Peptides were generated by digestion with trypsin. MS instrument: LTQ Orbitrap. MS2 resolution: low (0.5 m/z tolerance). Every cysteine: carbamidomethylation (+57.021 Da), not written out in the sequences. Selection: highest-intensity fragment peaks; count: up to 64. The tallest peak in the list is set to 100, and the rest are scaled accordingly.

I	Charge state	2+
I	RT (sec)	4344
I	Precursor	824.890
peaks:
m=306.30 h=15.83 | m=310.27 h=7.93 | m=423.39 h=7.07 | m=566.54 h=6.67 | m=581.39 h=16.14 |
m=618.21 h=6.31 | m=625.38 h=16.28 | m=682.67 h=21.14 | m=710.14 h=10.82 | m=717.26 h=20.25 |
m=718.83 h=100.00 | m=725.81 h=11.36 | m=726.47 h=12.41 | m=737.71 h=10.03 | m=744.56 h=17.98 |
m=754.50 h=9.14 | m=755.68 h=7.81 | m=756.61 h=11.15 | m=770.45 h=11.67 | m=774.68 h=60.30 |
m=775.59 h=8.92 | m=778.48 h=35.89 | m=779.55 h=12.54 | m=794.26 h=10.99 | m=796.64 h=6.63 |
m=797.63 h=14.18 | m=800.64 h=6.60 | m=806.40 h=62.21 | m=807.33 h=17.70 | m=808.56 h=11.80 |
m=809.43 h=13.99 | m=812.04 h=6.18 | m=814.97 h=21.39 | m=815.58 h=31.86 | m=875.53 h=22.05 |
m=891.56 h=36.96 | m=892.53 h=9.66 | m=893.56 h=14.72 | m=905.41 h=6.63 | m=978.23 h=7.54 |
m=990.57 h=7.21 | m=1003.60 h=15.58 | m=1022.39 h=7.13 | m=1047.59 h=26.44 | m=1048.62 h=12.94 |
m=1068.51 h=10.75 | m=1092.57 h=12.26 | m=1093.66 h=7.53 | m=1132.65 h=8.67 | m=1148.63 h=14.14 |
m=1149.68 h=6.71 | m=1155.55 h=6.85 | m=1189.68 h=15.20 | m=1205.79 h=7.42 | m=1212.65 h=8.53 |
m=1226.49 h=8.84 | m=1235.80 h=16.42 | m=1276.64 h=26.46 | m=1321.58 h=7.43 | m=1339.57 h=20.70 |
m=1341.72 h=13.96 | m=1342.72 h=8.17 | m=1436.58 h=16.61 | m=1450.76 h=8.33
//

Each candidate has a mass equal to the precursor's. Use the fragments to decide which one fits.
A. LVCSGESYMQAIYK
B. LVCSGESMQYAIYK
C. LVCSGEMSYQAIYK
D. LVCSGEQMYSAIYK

D; LVCSGEQMYSAIYK. How many b and y ions match? 12 for A, 12 for B, 12 for C and 18 for D.

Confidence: firm
Peaks accounted for:
718.83,y12^2
815.58,precursor-18^2
1276.64,y11
875.53,y7
1339.57,b12
744.56,y6
1436.58,y12
581.39,y5
1003.60,y8
1189.68,y10
726.47,y6-18
1068.51,b9
1226.49,b11
1132.65,y9
310.27,y2
1321.58,b12-18
423.39,y3
1155.55,b10
905.41,b8